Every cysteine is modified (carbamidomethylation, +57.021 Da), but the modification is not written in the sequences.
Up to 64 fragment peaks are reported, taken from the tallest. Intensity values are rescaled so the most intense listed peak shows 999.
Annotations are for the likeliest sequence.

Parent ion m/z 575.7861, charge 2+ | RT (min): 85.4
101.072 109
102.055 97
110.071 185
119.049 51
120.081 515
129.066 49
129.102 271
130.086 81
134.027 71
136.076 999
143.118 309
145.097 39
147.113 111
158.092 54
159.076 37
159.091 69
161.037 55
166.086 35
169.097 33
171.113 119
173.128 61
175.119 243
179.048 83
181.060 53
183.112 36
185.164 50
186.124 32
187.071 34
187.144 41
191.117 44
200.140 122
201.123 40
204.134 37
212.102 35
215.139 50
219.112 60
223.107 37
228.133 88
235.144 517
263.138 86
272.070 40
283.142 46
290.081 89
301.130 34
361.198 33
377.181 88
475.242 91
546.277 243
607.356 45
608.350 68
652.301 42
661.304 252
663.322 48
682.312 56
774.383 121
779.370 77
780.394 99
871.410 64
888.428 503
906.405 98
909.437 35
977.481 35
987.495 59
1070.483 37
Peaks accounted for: 175.119 = y1 +R; 475.242 = y3 +WN; 546.277 = y4 +A; 661.304 = y5 +D; 774.383 = y6 +L; 888.428 = y7 +N; 987.495 = y8 +V; 263.138 = b2 +YV; 377.181 = b3 +N; 158.092 = y1-17; 871.410 = y7-17; 235.144 = a2; 159.076 = int. DA-28; 187.071 = int. DA; 200.140 = int. NL-28; 228.133 = int. NL; 301.130 = int. WN; 136.076 = imm. Y; 159.091 = imm. W
Candidates, best first:
1. YVNLDAWNR (99%)
Mods: none | Bond coverage: 7 of 8 | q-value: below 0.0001 | Protein: Bifunctional heparan sulfate N-deacetylase/N-sulfotransferase 1 (Ndst1, Q3UHN9) | Order not shown by the fragments: W7-N8

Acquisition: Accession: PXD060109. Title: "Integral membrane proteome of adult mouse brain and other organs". Species: Mus musculus. Recorded for this sample: genotype: wild type; material: lung; extract: integral membrane fraction (carbonate-extracted); time: adult. Proteolysis was carried out with trypsin.